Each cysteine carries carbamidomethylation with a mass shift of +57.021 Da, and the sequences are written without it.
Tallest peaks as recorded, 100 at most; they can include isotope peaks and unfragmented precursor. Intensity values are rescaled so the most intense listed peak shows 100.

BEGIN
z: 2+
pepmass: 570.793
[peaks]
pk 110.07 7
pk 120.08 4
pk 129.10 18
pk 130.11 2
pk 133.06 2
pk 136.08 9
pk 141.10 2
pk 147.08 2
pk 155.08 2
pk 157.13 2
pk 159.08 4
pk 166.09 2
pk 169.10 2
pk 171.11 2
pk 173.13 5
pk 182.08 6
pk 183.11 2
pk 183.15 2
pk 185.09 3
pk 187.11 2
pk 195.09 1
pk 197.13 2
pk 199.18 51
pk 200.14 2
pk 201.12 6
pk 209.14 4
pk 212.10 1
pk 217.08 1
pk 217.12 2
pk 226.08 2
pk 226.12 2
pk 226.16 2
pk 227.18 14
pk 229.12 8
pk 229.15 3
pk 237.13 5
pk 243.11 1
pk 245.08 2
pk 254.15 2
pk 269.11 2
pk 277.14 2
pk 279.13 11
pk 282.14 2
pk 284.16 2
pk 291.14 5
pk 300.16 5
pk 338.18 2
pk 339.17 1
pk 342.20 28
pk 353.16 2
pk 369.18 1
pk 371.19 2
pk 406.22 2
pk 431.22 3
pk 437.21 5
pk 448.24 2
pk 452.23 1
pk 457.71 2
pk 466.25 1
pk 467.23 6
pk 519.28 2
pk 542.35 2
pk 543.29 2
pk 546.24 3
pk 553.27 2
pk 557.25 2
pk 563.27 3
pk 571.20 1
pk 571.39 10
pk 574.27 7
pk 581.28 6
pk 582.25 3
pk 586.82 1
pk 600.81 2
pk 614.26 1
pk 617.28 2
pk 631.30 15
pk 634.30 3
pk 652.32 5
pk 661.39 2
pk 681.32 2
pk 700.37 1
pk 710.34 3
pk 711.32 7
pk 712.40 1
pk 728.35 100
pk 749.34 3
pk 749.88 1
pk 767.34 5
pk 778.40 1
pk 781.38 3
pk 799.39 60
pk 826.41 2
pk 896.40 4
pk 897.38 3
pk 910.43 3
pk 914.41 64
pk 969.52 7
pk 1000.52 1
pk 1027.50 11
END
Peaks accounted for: y1 at 166.09; y3 at 437.21; y4 at 574.27; y5 at 631.30; y6 at 728.35; y7 at 799.39; y8 at 914.41; y8++ at 457.71; y9 at 1027.50; b2 at 227.18; b3 at 342.20; y4-NH3 at 557.25; y5-NH3 at 614.26; y6-H2O at 710.34; y6-NH3 at 711.32; y7-H2O at 781.38; y8-H2O at 896.40; y8-NH3 at 897.38; a2 at 199.18; int. AP-CO at 141.10; int. PG at 155.08; int. AP at 169.10; int. GH at 195.09; int. ID-CO at 201.12; int. APG at 226.12; int. ID at 229.12; int. IDA at 300.16; int. PGHR at 448.24; int. PGHRD at 563.27; imm(H) at 110.07; imm(F) at 120.08
Peptide call: IIDAPGHRDF (99%)
Modified residues: none
Bonds covered: 8 of 9
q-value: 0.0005
Protein: Elongation factor 1-alpha (eef-1A.1, P53013)
Protein's organism: Caenorhabditis elegans
Neutral mass: 1139.571 Da
Order taken from the database: R8-D9

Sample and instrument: Biological source: Caenorhabditis elegans. Sample details: strain: syp-4::ha(ie29); gfp::cosa-1(meIs8); genotype: HA-tagged SYP-4, GFP-tagged COSA-1; material: meiotic nuclei from germline; time: young adult (48 hours after L1); medium: peptone-enriched nematode growth medium with E. coli OP50; treatment: bait: anti-HA antibody (SYP-4::HA); extract: anti-HA immunoprecipitation, in-gel digestion. The digesting enzyme was chymotrypsin.